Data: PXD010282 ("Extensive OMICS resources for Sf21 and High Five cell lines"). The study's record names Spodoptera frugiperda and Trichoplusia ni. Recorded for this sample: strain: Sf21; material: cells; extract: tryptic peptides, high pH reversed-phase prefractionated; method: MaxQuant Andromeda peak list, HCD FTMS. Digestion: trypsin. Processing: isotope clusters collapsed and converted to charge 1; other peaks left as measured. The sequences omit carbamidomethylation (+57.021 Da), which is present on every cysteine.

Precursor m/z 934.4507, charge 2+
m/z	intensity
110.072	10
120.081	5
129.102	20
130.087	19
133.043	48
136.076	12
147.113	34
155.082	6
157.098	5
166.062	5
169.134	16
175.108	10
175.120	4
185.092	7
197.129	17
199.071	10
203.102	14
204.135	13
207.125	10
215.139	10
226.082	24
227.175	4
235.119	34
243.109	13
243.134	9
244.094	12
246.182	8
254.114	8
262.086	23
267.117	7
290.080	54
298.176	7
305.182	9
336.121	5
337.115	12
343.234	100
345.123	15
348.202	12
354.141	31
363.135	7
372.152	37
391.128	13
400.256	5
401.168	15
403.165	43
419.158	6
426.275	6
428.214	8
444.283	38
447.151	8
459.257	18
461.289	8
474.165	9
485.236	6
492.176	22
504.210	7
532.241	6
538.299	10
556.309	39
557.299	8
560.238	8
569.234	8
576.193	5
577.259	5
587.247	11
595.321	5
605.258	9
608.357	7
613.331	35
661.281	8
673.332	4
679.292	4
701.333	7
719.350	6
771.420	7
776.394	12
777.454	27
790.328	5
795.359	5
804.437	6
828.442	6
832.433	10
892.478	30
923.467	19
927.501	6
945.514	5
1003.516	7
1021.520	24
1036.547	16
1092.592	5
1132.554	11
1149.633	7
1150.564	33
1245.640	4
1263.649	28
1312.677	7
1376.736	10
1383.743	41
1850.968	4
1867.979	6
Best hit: TTCELLEEN[Deamidated]GYLTPVK (very strong, 99%)
Modifications: deamidation on N9; Calculated mass: 1866.8921 Da; Error: -2.8 ppm; Observed mass: 1866.887 Da
Identified fragments: 343.234 is y3; 133.043 is imm. C(cam); 403.165 is internal CEL; 444.283 is y4; 147.113 is y1; 1150.564 is y10; 892.478 is y8; 1263.649 is y11; 777.454 is y7; 1021.520 is y9; 492.176 is b4; 129.102 is y1-H2O; 130.087 is y1-NH3; 345.123 is b3-H2O; 203.102 is b2; 391.128 is internal TCE; 136.076 is imm. Y; 1132.554 is y10-H2O; 587.247 is b5-H2O; 175.108 is a2; 1376.736 is y12; 605.258 is b5; 474.165 is b4-H2O; 246.182 is y2; 363.135 is b3; 185.092 is b2-H2O; 298.176 is internal TPV; 1003.516 is y9-H2O; 504.210 is internal TCEL; 426.275 is y4-H2O; 336.121 is internal N[Deamidated]GY; 1245.640 is y11-H2O